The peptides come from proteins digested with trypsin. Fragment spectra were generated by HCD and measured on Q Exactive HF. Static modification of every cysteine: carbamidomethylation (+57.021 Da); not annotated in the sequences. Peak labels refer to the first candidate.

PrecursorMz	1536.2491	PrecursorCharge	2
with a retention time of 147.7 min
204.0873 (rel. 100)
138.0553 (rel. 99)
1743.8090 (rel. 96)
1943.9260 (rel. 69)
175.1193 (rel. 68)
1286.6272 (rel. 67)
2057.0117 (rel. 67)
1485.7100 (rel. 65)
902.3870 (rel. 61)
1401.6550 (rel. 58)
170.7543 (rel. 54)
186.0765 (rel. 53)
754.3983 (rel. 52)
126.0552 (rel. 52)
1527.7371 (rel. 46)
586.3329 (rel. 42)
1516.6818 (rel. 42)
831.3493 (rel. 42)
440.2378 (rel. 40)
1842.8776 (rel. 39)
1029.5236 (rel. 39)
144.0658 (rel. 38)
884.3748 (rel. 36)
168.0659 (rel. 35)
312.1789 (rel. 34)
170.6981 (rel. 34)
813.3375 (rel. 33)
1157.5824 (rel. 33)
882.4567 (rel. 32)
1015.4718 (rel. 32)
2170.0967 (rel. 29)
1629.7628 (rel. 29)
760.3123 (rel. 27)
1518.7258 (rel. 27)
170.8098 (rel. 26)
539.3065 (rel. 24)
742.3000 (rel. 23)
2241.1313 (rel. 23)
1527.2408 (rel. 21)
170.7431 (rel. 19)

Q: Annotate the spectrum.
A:
| m/z | ion |
|---|---|
| 175.1193 | y1 +R |
| 312.1789 | y2 +H |
| 440.2378 | y3 +Q |
| 539.3065 | y4 +V |
| 754.3983 | y7 +GSA |
| 882.4567 | y8 +Q |
| 1029.5236 | y9 +F |
| 1157.5824 | y10 +Q |
| 1286.6272 | y11 +E |
| 1401.6550 | y12 +D |
| 1516.6818 | y13 +D |
| 1629.7628 | y14 +L |
| 1743.8090 | y15 +N |
| 1842.8776 | y16 +V |
| 1943.9260 | y17 +T |
| 2057.0117 | y18 +L |
| 2170.0967 | y19 +I |
| 2241.1313 | y20 +A |
| 1485.7100 | y28^2+ |
| 760.3123 | b8 |
| 831.3493 | b9 +A |
| 902.3870 | b10 +A |
| 1015.4718 | b11 +I |
| 742.3000 | b8-H2O |
| 813.3375 | b9-H2O |
| 884.3748 | b10-H2O |
| 1527.2408 | precursor-H2O^2+ |
| 1527.7371 | precursor-NH3^2+ |

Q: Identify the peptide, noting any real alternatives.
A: TSQDEAGAAAILTVNLDDEQFQGSAVQHR
Confidence: 0.99

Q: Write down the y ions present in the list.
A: y1, y2, y3, y4, y7, y8, y9, y10, y11, y12, y13, y14, y15, y16, y17, y18, y19, y20 and y28.